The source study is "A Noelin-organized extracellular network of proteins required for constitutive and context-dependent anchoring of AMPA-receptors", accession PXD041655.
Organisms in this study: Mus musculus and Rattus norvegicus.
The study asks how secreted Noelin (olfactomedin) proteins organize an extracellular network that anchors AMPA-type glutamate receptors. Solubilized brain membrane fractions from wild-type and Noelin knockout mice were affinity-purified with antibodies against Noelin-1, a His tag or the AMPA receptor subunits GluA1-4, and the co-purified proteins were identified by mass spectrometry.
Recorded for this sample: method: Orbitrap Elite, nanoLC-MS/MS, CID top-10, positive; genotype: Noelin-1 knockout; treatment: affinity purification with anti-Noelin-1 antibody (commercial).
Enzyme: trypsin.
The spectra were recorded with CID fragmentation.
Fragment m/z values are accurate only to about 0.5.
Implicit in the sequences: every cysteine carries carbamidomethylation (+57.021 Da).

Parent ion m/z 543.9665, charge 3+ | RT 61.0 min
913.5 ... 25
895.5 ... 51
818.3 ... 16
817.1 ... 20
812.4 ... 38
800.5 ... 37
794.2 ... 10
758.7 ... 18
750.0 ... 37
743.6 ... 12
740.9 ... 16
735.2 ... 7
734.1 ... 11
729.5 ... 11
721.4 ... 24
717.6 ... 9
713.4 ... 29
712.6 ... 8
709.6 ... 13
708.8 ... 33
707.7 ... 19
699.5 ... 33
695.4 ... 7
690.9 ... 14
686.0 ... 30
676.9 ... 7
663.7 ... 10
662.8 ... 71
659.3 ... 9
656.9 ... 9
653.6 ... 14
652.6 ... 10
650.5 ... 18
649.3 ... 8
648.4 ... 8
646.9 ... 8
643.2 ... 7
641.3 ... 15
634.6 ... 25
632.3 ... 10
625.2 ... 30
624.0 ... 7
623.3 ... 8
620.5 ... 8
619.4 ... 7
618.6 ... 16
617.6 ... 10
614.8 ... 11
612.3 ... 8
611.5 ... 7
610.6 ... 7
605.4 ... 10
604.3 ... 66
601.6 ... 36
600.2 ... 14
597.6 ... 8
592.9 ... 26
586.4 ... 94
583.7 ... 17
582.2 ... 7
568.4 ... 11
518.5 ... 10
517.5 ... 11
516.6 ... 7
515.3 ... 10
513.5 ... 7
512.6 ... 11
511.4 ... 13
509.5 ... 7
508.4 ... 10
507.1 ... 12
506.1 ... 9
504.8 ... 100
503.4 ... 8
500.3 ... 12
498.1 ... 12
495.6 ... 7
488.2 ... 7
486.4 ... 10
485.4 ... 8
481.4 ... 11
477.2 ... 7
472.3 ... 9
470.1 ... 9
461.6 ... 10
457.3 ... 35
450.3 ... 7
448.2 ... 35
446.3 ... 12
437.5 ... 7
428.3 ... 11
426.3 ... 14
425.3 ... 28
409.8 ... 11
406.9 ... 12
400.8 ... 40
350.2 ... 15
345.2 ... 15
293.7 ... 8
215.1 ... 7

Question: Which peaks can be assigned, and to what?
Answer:
345.2  y3 +IGR
446.3  y4 +T
604.3  y6 +GT
717.6  y7 +L
409.8  y8++ +T
601.6  y12++
600.2  b7
713.4  b8 +L
812.4  b9 +V
406.9  b9++
913.5  b10 +T
457.3  b10++
450.3  y9-H2O++
582.2  b7-H2O
448.2  b10-H2O++
504.8  b11-H2O++
428.3  b5 or y4-H2O
592.9  b13++ or y12-H2O++
605.4  y6 isotope

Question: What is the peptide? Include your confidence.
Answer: IGAADGDLVTLGTTIGR (prob. 0.99)

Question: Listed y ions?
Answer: y3, y4, y6, y7, y8 and y12.

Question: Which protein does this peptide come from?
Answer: Teneurin-2 (Tenm2, Q9WTS5, Mus musculus), residues 2614 to 2630 (shared; other genes: 1).

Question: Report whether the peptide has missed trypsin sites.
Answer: None.